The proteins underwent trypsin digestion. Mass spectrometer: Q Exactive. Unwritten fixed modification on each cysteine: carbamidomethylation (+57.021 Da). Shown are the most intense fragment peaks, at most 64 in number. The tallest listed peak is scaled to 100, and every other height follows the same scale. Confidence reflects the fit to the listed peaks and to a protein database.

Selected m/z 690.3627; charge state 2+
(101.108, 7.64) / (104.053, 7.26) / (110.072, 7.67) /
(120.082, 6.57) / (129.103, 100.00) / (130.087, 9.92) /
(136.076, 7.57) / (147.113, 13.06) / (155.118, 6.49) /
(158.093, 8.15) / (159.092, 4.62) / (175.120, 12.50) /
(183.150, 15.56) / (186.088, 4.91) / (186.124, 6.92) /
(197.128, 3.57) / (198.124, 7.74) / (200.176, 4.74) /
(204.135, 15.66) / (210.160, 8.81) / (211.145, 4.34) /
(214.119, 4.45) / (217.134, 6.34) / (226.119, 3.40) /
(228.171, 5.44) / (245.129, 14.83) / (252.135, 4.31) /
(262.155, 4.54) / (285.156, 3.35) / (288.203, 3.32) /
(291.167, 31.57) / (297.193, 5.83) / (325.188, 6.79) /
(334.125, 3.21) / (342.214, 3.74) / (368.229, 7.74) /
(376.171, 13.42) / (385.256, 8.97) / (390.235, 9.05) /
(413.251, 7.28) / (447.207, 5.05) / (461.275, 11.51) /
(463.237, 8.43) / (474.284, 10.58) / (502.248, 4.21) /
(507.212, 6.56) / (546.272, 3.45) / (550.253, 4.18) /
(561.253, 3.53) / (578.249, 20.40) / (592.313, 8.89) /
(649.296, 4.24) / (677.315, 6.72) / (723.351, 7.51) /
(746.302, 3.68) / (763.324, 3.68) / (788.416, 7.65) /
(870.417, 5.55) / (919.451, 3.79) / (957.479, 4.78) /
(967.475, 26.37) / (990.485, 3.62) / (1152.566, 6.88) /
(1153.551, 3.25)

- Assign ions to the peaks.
  y1 at 147.113, y2 at 204.135, y3 at 291.167, y4 at 390.235, y5 at 461.275, y6 at 592.313, y7 at 723.351, y8 at 870.417, y9 at 967.475, y11 at 1152.566, b2 at 228.171, b3 at 342.214, b4 at 413.251, b7 at 788.416, b8 at 919.451, b9 at 990.485, y1-H2O at 129.103, y1-NH3 at 130.087, y2-H2O at 186.124, b2-H2O at 210.160, b2-NH3 at 211.145, b3-NH3 at 325.188, a1 at 101.108, a2 at 200.176, a4 at 385.256, int. VNA at 285.156, int. MMA at 334.125, int. PFM at 376.171, int. APFM at 447.207, int. PFMM at 507.212, int. PFMMA at 578.249, int. PFMMAV at 677.315, imm M at 104.053, imm F at 120.082

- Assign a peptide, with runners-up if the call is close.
  KVNAPFMMAVSGK (confidence 99%)

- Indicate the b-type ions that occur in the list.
  b2, b3, b4, b7, b8 and b9.

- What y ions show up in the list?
  y1, y2, y3, y4, y5, y6, y7, y8, y9 and y11.